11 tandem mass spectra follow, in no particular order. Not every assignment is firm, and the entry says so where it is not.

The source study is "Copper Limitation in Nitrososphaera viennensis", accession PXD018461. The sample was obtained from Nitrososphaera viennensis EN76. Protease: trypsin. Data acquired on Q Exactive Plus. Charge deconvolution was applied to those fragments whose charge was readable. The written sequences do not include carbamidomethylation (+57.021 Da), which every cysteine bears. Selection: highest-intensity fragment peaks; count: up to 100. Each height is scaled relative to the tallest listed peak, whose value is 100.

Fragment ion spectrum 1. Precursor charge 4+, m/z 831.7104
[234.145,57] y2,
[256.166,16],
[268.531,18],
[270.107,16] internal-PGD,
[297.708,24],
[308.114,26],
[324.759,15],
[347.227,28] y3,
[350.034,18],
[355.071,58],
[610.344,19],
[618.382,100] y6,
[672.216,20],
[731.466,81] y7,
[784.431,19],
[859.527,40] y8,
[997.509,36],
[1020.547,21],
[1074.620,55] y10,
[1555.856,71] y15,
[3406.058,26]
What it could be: {"IDQGTIWVNKDTVVAKPGDVISQQLASLLSK": 0.60, "none of these": 0.40}

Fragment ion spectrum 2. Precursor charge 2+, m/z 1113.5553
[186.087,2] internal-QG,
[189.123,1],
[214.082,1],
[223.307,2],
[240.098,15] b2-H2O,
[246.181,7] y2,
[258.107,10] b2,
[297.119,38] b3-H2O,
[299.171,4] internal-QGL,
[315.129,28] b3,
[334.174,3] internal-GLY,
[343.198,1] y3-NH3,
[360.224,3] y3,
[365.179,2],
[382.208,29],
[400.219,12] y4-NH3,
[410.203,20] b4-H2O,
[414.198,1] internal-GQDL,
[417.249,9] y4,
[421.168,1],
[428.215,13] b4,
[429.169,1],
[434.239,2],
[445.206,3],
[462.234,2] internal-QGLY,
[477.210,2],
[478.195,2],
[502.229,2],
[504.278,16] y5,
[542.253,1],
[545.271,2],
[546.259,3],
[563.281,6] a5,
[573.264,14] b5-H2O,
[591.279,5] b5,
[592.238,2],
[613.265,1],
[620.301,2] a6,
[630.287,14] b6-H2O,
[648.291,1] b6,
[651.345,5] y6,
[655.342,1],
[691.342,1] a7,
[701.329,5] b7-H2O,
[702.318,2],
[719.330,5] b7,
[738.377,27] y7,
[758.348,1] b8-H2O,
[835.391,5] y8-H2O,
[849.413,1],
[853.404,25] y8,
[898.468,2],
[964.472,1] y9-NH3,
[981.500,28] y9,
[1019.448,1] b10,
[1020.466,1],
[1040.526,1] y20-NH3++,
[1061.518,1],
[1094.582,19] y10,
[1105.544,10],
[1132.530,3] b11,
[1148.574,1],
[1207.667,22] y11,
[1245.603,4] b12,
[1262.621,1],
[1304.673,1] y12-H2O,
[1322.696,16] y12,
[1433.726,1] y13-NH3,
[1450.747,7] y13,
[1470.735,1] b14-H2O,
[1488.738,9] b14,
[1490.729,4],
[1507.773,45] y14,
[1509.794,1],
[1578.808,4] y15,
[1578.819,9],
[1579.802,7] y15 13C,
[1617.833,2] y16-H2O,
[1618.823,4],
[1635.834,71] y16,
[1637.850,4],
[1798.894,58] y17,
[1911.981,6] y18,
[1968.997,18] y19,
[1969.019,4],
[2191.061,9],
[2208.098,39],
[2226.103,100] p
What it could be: {"EQGLYGAGQDLLKDSFSGNVK": 0.99}
Intensity explained: 83%; Backbone bonds with an ion: 18 of 20

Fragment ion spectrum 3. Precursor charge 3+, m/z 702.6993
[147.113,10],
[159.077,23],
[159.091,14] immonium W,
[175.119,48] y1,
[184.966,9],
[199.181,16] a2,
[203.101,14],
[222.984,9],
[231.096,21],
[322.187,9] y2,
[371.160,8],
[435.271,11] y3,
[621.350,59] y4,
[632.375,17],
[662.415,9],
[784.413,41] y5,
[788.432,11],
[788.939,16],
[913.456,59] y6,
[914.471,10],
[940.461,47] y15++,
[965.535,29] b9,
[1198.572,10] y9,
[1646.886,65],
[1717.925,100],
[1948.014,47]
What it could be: {"ILGRPLEEGPMEYWIFR": 0.99}
Intensity explained: 48%; Backbone bonds with an ion: 9 of 16

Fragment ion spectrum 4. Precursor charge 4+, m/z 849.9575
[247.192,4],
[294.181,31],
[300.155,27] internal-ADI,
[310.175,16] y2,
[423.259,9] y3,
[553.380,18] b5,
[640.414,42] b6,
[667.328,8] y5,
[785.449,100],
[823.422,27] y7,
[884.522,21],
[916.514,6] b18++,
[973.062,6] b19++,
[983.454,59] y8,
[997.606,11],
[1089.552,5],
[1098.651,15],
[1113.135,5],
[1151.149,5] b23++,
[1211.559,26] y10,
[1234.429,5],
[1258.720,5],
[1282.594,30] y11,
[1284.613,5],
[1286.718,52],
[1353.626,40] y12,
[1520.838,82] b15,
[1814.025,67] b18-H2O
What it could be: {"RIVAISPPAKDGSIDPLTLVAADICGVDEIYK": 0.90}
Intensity explained: 64%; Backbone bonds with an ion: 14 of 31

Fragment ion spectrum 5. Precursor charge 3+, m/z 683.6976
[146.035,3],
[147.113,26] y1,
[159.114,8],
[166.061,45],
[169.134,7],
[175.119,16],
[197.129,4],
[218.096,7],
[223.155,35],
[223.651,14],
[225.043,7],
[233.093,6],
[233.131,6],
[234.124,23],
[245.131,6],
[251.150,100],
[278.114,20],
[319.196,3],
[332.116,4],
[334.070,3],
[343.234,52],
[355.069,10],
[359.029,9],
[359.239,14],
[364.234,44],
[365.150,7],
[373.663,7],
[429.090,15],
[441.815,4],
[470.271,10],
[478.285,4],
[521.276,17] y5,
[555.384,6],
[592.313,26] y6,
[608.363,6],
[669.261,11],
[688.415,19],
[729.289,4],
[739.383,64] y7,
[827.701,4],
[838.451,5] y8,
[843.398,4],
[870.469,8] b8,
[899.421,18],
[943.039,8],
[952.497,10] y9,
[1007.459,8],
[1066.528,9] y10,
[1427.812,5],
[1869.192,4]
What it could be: {"NKEKELGAINNVFAGMSVK": 0.90}
Intensity explained: 22%; Backbone bonds with an ion: 8 of 18

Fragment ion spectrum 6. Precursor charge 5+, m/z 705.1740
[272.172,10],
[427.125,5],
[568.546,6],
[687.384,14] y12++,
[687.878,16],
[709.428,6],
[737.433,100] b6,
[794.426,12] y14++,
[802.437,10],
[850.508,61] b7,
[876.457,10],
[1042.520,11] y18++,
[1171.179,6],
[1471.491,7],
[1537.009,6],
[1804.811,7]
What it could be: {"ILRPQEIPTYVQEGFYDVGITGRDWIKEAK": 0.60, "none of these": 0.40}

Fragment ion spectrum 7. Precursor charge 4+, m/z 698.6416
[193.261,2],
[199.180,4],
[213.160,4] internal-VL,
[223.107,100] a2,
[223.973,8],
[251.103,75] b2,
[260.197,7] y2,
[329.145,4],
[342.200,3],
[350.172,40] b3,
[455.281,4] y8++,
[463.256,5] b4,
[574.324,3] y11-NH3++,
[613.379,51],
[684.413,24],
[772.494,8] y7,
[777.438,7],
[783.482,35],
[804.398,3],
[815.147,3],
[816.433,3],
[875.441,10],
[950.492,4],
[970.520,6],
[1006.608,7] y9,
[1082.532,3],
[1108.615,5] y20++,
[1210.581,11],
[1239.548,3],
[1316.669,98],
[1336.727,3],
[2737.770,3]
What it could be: {"SYVLLTIHRVENTTASPHNLATIIK": 0.90}
Intensity explained: 47%; Backbone bonds with an ion: 8 of 24

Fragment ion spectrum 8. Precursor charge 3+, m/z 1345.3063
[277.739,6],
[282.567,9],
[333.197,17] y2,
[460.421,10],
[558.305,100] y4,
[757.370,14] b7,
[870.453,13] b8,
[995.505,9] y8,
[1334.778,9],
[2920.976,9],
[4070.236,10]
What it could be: {"LGLDETQILTAAQM(+15.99)ADRLDYDSVWAMDHSNVPQWK": 0.35, "LGLDETQILTAAQMADRLDYDSVWAM(+15.99)DHSNVPQWK": 0.25, "none of these": 0.40}

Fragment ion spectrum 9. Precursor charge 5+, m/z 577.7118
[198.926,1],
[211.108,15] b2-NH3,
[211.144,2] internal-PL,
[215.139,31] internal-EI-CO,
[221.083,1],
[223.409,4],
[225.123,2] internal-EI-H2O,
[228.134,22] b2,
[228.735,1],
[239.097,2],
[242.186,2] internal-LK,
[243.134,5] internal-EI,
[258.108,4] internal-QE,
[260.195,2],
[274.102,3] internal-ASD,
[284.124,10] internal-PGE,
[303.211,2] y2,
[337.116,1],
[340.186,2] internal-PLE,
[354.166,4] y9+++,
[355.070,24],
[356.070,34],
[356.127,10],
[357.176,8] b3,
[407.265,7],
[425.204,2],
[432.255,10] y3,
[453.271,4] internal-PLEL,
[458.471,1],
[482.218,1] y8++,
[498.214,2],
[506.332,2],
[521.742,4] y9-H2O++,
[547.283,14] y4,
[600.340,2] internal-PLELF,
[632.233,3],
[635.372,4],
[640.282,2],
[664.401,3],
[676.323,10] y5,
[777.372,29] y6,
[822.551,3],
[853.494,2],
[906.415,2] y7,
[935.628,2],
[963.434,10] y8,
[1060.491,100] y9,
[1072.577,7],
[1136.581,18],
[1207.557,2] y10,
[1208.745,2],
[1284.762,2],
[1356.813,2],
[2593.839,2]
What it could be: {"VQEIASDLKIKPLELFPGETEDERK": 0.90}
Intensity explained: 67%; Backbone bonds with an ion: 11 of 24

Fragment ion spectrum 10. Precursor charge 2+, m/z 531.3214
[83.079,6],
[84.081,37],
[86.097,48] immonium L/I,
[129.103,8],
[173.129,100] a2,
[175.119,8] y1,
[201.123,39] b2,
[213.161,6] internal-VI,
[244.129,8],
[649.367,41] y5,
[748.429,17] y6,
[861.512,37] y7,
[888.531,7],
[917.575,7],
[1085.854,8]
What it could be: {"TVIVFDVLR": 0.99}
Intensity explained: 79%; Backbone bonds with an ion: 4 of 8

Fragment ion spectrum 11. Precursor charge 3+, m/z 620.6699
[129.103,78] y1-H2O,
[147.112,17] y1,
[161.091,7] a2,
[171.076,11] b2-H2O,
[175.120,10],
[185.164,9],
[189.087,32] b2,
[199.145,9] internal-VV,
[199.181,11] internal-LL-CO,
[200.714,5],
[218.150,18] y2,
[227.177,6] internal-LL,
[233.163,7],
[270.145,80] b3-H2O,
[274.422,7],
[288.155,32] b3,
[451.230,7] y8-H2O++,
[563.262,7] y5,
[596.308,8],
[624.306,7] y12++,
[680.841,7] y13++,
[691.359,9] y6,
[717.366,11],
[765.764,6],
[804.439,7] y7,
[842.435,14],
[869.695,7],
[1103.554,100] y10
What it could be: {"TSVVLLGSPSDIKSEEAK": 0.99}
Intensity explained: 84%; Backbone bonds with an ion: 10 of 17